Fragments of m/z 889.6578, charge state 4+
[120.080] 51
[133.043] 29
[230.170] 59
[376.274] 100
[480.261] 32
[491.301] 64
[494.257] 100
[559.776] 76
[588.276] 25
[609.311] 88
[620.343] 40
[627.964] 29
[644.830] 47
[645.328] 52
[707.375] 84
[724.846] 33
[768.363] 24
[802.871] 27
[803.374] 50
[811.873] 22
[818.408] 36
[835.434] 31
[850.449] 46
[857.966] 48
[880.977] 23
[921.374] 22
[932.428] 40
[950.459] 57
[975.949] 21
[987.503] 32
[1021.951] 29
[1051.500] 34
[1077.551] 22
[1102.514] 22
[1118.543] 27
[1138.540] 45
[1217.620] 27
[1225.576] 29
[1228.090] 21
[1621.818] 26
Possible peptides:
1) (+229.16)-LSESGFHMVAC(+57.02)SSTGTC(+57.02)AFASSTDQSEDK(+229.16): very strong, 99%
Mods: a TMT 6/10/11-plex tag on the N-terminus, carbamidomethylation on C11, carbamidomethylation on C17 and a TMT 6/10/11-plex tag on K29; Theoretical neutral mass: 3554.6005 Da; Mass error: +0.4 ppm; Intensity explained: 81%; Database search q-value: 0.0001; From protein: BTB domain-containing protein (KCTD12, A0ABI7WJX0); Protein positions: 286-314; Taxon: Felis catus; Precursor neutral mass: 3554.602 Da; Residues whose order the peaks leave open: L1-F6, T14-A20
Peaks accounted for: b7++ = 494.257 | y1+ = 376.274 | b9++ = 609.311 | y4+ = 707.375 | b8++ = 559.776 | y2+ = 491.301 | tag ion = 230.170 | y6+ = 950.459 | b10++ 13C = 645.328 | Imm-F = 120.080 | b13-H2O++ 13C = 803.374 | b10++ = 644.830 | b6+ = 850.449 | y8+ = 1138.540 | y3+ = 620.343 | b16-H2O++ = 932.428 | y5-NH3+ = 818.408 | y7+ = 1051.500 | b11++ = 724.846 | b7+ = 987.503 | y5+ = 835.434 | Imm-C(cam) = 133.043 | y9+ = 1225.576 | b8+ = 1118.543 | b13-H2O++ = 802.871 | b9+ = 1217.620 | b12++ = 768.363 | b13++ = 811.873

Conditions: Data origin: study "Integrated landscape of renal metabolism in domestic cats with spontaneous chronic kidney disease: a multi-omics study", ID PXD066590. The sample derives from Felis catus. Conditions of this sample: material: kidney medulla. The digest was prepared with trypsin. The instrument was Orbitrap Fusion Lumos.